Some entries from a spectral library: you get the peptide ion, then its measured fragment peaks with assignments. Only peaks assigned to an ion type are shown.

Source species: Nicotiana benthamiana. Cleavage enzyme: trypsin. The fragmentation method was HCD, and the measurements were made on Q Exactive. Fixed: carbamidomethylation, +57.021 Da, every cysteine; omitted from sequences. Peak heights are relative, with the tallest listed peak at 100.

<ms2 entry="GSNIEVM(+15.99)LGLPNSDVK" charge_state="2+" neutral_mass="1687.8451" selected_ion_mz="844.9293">
<MZ>259.103 414.163 659.337 772.420 829.439 942.530 966.529 1025.555 1089.553 1188.624 1317.677</MZ>
<rel>17 11 100 12 61 16 10 20 20 25 23</rel>
<assignment>"b3" "internal-PNSD" "y6" "y7" "y8" "y9" "b10-CH4SO" "y10-CH4SO" "y10" "y11" "y12"</assignment>
</ms2>
Probability correct: 0.99

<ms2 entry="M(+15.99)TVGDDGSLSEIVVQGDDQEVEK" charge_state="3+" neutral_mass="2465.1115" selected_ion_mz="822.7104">
<MZ>199.070 201.123 217.080 228.133 249.089 258.143 276.155 357.175 504.263 515.223 632.322 747.349 761.279 779.285 862.376 874.360 892.373 919.399 961.392 979.396 1029.448 1030.429 1047.451 1090.433 1108.441 1146.526 1203.519 1221.530 1245.593 1358.672</MZ>
<rel>11 11 9 11 15 8 9 8 10 9 11 14 15 10 16 15 16 100 19 9 11 48 43 23 48 59 14 24 29 10</rel>
<assignment>"internal-SE-H2O" "internal-TV" "internal-SE" "internal-VQ" "b2" "y2-H2O" "y2" "internal-QEV" "y4" "y9-H2O++" "y5" "y6" "b8-H2O" "b8" "y7" "b9-H2O" "b9" "y8" "b10-H2O" "b10" "y9-H2O" "y9-NH3" "y9" "b11-H2O" "b11" "y10" "b12-H2O" "b12" "y11" "y12"</assignment>
</ms2>
Probability correct: 0.99

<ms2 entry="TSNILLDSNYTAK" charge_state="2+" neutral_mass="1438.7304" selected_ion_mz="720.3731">
<MZ>161.092 171.077 189.087 200.140 201.123 202.083 228.134 285.119 303.130 315.166 319.198 341.219 388.219 416.211 482.259 511.285 529.296 596.302 683.338 798.365 894.423 911.447 1024.527 1137.611</MZ>
<rel>10 6 13 25 7 8 15 11 40 9 16 8 21 27 8 6 7 8 25 43 7 79 100 10</rel>
<assignment>"a2" "b2-H2O" "b2" "y2-H2O" "y2-NH3" "internal-SN" "internal-NI" "b3-H2O" "b3" "internal-SNI" "y3" "internal-NIL" "a4" "b4" "y4" "b5-H2O" "b5" "y5" "y6" "y7" "y8-NH3" "y8" "y9" "y10"</assignment>
</ms2>
Probability correct: 0.99

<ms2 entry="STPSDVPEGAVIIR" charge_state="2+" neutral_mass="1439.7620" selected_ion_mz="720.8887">
<MZ>161.092 175.118 189.087 228.134 282.108 300.119 399.186 427.759 488.201 569.260 626.846 627.350 628.417 757.456 854.509 953.578 1068.604 1155.639 1252.685</MZ>
<rel>4 11 3 4 4 28 19 3 4 3 8 10 5 4 100 7 6 8 8</rel>
<assignment>"a2" "y1" "b2" "internal-GAV" "internal-PSD-H2O" "internal-PSD" "internal-PSDV" "y8++" "b5" "b6-H2O" "y12++" "y12++ iso1" "y6" "y7" "y8" "y9" "y10" "y11" "y12"</assignment>
</ms2>
Probability correct: 0.99

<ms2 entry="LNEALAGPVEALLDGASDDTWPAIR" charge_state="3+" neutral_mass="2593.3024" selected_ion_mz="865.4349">
<MZ>159.091 169.133 175.119 197.128 201.123 228.134 229.119 315.131 357.177 383.191 397.210 456.292 510.293 541.297 642.375 743.425 858.449 973.485 994.504 1060.512 1065.563 1131.552 1188.568 1303.587 1416.676 1417.678</MZ>
<rel>28 19 39 19 57 19 40 18 15 14 18 100 24 18 38 15 26 39 44 65 35 21 46 53 17 18</rel>
<assignment>"imm. W" "internal-PV-CO" "y1" "internal-PV" "internal-VE-CO" "b2" "internal-VE" "internal-NEA" "b3" "internal-GPVE" "internal-PVEA" "y4" "internal-PVEAL" "b5" "y5" "y6" "y7" "y8" "b10" "y9" "b11" "y10" "y11" "y12" "y13" "y13 iso1"</assignment>
</ms2>
Probability correct: 0.90